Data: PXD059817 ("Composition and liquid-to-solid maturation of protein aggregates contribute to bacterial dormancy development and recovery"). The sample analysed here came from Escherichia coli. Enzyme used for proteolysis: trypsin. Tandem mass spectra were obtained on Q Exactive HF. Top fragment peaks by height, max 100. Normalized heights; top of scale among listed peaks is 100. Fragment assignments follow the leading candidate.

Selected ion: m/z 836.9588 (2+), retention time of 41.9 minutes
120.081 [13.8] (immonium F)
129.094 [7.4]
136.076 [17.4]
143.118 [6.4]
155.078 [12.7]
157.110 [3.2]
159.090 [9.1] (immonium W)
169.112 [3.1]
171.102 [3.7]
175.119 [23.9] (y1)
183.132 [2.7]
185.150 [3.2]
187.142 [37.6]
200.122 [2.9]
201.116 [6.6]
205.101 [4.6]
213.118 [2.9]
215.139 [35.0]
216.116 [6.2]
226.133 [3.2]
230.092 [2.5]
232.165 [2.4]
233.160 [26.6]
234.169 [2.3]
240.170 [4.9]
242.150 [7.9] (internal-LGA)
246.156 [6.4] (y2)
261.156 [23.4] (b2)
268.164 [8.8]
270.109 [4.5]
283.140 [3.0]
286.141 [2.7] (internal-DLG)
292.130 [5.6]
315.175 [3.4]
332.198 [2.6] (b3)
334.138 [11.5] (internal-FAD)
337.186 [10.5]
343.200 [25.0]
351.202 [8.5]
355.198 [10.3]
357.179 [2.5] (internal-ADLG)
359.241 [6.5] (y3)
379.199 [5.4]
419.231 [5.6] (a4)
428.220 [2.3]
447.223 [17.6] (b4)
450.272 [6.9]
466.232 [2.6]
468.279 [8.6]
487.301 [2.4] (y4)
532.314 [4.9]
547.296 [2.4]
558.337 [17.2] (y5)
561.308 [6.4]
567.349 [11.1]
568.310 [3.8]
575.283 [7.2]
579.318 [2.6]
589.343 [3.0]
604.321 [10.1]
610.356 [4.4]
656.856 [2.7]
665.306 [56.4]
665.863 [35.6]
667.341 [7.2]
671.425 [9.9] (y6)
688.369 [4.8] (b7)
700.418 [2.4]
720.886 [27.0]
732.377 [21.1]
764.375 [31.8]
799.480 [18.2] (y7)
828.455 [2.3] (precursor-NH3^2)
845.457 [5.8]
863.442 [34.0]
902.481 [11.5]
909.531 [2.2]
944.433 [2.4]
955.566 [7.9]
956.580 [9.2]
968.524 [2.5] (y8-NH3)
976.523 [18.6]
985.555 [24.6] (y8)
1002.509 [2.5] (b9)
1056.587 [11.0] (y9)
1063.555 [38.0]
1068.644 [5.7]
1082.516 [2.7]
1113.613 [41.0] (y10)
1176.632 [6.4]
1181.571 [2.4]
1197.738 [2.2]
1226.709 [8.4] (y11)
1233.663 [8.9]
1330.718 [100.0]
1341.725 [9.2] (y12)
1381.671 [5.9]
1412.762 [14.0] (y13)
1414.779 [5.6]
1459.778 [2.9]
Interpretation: IFADLGAWQIAQLAR (prob. 99%)
Elemental formula: C78H121N21O20; Error: -4.0 ppm; Matched intensity: 27%; Bond coverage: 13 of 14; Species: Escherichia coli; Measured neutral mass: 1671.903 Da